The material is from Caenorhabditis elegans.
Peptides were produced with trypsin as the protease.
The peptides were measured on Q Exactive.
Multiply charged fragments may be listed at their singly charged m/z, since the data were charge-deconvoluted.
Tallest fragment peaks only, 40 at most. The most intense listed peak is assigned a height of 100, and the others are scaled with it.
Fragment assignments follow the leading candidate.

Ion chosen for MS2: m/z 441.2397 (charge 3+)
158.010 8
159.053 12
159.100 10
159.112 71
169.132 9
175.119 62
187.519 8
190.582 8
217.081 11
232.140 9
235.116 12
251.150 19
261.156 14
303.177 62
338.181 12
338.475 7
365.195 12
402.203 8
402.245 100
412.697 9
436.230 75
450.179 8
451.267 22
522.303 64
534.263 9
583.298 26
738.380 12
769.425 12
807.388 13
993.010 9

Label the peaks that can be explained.
175.119 [y1 +R], 232.140 [y2 +G], 303.177 [y3 +A], 402.245 [y4 +V], 338.181 [y6++ +C[Carbamidomethyl]I], 807.388 [b7], 534.263 [internal PHIAD]

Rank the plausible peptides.
IPHIADC[Carbamidomethyl]IVAGR
How sure: 98%

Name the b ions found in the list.
b7.

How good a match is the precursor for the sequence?
The calculated m/z equals 441.2397; accordingly, the error equals 0.0 ppm.

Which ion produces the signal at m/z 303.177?
The peak at m/z 303.177 comes from y3, that is, the last 3 residues (AGR), charge 1+.

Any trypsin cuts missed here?
No site was missed.